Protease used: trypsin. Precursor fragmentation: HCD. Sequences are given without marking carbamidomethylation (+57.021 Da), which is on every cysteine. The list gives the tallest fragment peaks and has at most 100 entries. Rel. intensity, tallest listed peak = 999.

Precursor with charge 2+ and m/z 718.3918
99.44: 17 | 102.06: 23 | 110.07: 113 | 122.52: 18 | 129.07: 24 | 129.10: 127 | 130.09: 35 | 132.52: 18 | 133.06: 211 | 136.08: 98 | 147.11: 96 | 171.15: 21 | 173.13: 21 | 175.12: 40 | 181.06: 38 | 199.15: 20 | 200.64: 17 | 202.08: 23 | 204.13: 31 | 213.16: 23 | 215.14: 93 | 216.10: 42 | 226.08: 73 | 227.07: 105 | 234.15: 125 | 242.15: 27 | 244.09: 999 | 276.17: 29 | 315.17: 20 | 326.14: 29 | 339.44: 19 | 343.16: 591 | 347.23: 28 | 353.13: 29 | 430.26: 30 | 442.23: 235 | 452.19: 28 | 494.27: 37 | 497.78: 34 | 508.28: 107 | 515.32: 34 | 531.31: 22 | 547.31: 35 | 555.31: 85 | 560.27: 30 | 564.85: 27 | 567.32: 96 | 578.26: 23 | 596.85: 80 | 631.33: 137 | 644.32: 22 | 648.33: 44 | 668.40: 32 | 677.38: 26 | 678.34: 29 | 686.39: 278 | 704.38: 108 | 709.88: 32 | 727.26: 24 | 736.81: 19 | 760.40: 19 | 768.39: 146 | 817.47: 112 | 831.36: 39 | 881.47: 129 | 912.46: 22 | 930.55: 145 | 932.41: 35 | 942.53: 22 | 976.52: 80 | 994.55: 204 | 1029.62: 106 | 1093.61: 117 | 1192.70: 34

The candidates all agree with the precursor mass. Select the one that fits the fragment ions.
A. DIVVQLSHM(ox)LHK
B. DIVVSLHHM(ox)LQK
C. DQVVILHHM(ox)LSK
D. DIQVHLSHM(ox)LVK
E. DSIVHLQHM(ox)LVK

Chosen: C (DQVVILHHM(ox)LSK). b and y ions that find a matching peak: 5 for A, 1 for B, 18 for C, 1 for D and 1 for E.

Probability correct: 0.99
Matched peaks:
mz,ion
110.07,immonium H
129.10,y(1)-H2O
130.09,y(1)-NH3
147.11,y(1)
171.15,VV-CO internal
199.15,VV internal
213.16,VI internal
216.10,a(2)
226.08,b(2)-H2O
227.07,b(2)-NH3
234.15,y(2)
244.09,b(2)
315.17,a(3)
326.14,b(3)-NH3
343.16,b(3)
347.23,y(3)
430.26,y(4)-CH4SO
442.23,b(4)
494.27,y(4)
497.78,y(8)(2+)
515.32,y(9)-CH4SO(2+)
547.31,y(9)(2+)
555.31,b(5)
564.85,y(10)-CH4SO(2+)
567.32,y(5)-CH4SO
596.85,y(10)(2+)
631.33,y(5)
668.40,b(6)
686.39,parent-CH4SO(2+)
704.38,y(6)-CH4SO
709.88,parent-NH3(2+)
768.39,y(6)
817.47,y(7)-CH4SO
881.47,y(7)
930.55,y(8)-CH4SO
994.55,y(8)
1029.62,y(9)-CH4SO
1093.61,y(9)
1192.70,y(10)